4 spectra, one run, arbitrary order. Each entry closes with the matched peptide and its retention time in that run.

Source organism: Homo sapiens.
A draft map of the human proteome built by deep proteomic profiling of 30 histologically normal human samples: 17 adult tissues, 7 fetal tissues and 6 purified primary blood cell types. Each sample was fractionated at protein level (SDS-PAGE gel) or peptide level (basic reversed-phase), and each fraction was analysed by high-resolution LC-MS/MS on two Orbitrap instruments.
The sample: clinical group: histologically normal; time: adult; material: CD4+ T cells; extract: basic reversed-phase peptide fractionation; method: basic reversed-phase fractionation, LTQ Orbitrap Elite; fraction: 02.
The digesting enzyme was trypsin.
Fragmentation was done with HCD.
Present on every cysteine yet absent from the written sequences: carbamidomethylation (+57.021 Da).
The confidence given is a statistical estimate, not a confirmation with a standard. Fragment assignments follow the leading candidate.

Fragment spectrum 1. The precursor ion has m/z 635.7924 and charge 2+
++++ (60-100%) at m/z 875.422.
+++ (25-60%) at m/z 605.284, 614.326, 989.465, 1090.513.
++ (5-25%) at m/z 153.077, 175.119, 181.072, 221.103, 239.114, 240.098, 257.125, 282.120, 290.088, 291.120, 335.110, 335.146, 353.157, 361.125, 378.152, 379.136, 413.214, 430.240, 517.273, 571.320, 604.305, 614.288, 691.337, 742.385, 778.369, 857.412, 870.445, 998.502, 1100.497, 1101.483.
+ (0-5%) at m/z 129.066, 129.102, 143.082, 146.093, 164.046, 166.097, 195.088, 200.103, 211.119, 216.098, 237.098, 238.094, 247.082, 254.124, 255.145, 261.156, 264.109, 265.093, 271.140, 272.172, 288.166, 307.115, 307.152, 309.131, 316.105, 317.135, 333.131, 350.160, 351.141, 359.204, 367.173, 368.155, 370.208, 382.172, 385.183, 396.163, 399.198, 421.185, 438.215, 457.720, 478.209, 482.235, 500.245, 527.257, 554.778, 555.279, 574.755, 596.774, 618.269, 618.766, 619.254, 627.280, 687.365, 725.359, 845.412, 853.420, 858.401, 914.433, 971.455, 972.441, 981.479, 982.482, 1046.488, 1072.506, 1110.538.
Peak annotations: y1+ +R at 175.119; y4+ +PGT at 430.240; y5+ +S at 517.273; y6+ +S at 604.305; y7+ +S at 691.337; y8+ +S at 778.369; y9+ +P at 875.422; y9++ at 438.215; y10+ +N at 989.465; y11+ +T at 1090.513; b1+ +(carb)-H at 181.072; b2+ +T at 282.120; b3+ +N at 396.163; y4-NH3+ at 413.214; y5-NH3+ at 500.245; y9-H2O+ at 857.412; y9-NH3+ at 858.401; y10-H2O+ at 971.455; y10-NH3+ at 972.441; y11-H2O+ at 1072.506; b2-H2O+ at 264.109; b3-H2O+ at 378.152; b3-NH3+ at 379.136; a1+ at 153.077; a2+ at 254.124; precursor-NH3++ at 627.280; internal TN at 216.098
Interpretation: (carb)-HTNPSSSSPGTR
ID confidence: almost certain
RT (min): 10.5

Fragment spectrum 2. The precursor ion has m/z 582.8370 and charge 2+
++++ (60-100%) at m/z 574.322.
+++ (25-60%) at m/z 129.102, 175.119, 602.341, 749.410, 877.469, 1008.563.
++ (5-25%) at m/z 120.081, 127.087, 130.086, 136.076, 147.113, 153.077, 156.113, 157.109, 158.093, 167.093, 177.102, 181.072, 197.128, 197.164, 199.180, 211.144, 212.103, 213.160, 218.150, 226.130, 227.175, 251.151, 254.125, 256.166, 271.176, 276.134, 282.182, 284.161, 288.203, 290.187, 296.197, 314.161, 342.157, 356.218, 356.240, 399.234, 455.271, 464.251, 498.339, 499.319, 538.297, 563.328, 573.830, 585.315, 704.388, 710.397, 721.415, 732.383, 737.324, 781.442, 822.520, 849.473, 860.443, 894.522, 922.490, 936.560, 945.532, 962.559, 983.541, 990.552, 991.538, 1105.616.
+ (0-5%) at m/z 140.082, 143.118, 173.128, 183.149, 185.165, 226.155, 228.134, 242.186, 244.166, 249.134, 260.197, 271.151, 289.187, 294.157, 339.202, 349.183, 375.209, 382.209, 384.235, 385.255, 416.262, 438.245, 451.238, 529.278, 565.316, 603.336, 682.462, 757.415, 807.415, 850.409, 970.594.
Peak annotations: y1+ +R at 175.119; y2+ +L at 288.203; y3+ +Q at 416.262; y4+ +F at 563.328; y5+ +F at 710.397; y6+ +A at 781.442; y7+ +L at 894.522; y8+ +N at 1008.563; b2+ +RN at 271.151; b3+ +L at 384.235; b4+ +A at 455.271; b5+ +F at 602.341; b6+ +F at 749.410; b6++ at 375.209; b7+ +Q at 877.469; b8+ +L at 990.552; y1-H2O+ at 157.109; y1-NH3+ at 158.093; y2-NH3+ at 271.176; y3-NH3+ at 399.234; y8-NH3+ at 991.538; b2-NH3+ at 254.125; b4-NH3+ at 438.245; b5-NH3+ at 585.315; b6-NH3+ at 732.383; b7-NH3+ at 860.443; a3+ at 356.240; a6+ at 721.415; a7+ at 849.473; a8+ at 962.559; precursor-H2O++ at 573.830; precursor-NH3++ at 574.322; internal NL at 228.134; internal FQ at 276.134; immonium F at 120.081
Interpretation: RNLAFFQLR
ID confidence: almost certain
RT (min): 52.3

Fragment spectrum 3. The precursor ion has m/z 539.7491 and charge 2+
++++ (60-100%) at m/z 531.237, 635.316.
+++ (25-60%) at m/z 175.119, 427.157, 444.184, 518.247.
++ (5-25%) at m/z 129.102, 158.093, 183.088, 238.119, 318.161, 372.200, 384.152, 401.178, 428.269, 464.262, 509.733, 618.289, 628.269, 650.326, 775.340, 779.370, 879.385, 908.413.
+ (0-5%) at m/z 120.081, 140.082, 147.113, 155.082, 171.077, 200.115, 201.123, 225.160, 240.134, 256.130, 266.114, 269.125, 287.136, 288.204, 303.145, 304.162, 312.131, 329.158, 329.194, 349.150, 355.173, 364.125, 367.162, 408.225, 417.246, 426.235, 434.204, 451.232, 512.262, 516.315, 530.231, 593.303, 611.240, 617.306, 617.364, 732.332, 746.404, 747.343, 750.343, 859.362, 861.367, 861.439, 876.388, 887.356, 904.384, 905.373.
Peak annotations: y1+ +R at 175.119; y2+ +E at 304.162; y3+ +F at 451.232; y5+ +PS at 635.316; y5++ at 318.161; y6+ +D at 750.343; y7+ +E at 879.385; b1+ +(carb)-R at 200.115; b2+ +E at 329.158; b3+ +D at 444.184; b5+ +PS at 628.269; b6+ +F at 775.340; b7+ +E at 904.384; y1-NH3+ at 158.093; y2-NH3+ at 287.136; y3-NH3+ at 434.204; y5-H2O+ at 617.306; y5-NH3+ at 618.289; y6-H2O+ at 732.332; y6-NH3++ at 367.162; y7-H2O+ at 861.367; b2-NH3+ at 312.131; b3-NH3+ at 427.157; b5-NH3+ at 611.240; b7-NH3+ at 887.356; a6+ at 747.343; a7+ at 876.388; precursor-NH3++ at 531.237; immonium F at 120.081
Interpretation: (carb)-REDPSFER
ID confidence: almost certain
RT (min): 21.5

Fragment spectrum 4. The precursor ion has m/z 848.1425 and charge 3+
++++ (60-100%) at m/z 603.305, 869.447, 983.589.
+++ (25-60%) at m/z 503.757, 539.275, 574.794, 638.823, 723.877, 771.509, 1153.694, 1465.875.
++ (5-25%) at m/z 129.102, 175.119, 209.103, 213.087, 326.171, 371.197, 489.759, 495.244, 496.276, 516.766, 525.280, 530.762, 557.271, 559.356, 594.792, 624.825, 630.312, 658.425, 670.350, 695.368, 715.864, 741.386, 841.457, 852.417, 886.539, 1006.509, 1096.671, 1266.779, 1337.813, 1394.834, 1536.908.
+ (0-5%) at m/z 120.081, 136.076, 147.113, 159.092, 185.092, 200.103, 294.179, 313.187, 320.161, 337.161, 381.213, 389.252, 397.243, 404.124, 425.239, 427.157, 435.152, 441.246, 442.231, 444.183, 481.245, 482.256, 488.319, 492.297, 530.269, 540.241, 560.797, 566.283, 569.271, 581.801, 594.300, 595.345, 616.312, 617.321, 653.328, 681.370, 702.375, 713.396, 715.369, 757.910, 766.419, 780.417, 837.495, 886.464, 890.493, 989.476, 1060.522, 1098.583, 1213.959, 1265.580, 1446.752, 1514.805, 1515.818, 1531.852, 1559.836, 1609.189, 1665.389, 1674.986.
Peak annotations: y1+ +R at 175.119; y3+ +LT at 389.252; y4+ +V at 488.319; y5+ +A at 559.356; y6+ +V at 658.425; y7+ +L at 771.509; y8+ +D at 886.539; y9+ +P at 983.589; y9++ at 492.297; y10+ +L at 1096.671; y11+ +G at 1153.694; y12+ +L at 1266.779; y13+ +A at 1337.813; y14+ +G at 1394.834; y15+ +A at 1465.875; y16+ +A at 1536.908; y17++ +H at 837.495; b3+ +(carb)-RDE at 444.183; b4+ +L at 557.271; b5+ +L at 670.350; b6+ +A at 741.386; b6++ at 371.197; b7+ +Q at 869.447; b8+ +H at 1006.509; b8++ at 503.757; b9++ +A at 539.275; b10++ +A at 574.794; b11++ +G at 603.305; b12++ +A at 638.823; b13++ +L at 695.368; b14+ +G at 1446.752; b14++ at 723.877; b15+ +L at 1559.836; b15++ at 780.417; b17++ +PD at 886.464; b3-NH3+ at 427.157; b4-NH3+ at 540.241; b5-NH3+ at 653.328; b7-NH3+ at 852.417; b8-NH3+ at 989.476; b8-NH3++ at 495.244; b9-NH3+ at 1060.522; b9-H2O++ at 530.269; b9-NH3++ at 530.762; b10-NH3++ at 566.283; b11-H2O++ at 594.300; b11-NH3++ at 594.792; b12-NH3++ at 630.312; b14-NH3++ at 715.369; a6+ at 713.396; a7+ at 841.457; internal PD-CO at 185.092; internal AQ at 200.103; internal HA at 209.103; internal PD at 213.087; internal LAQ at 313.187; internal LPD at 326.171; internal AQH at 337.161; internal PDLV at 425.239; internal PDLVA at 496.276; internal PDLVAV at 595.345; b14-NH3++ 13C at 715.864
Interpretation: (carb)-RDELLAQHAAGALGLPDLVAVLTR
ID confidence: almost certain
RT (min): 76.9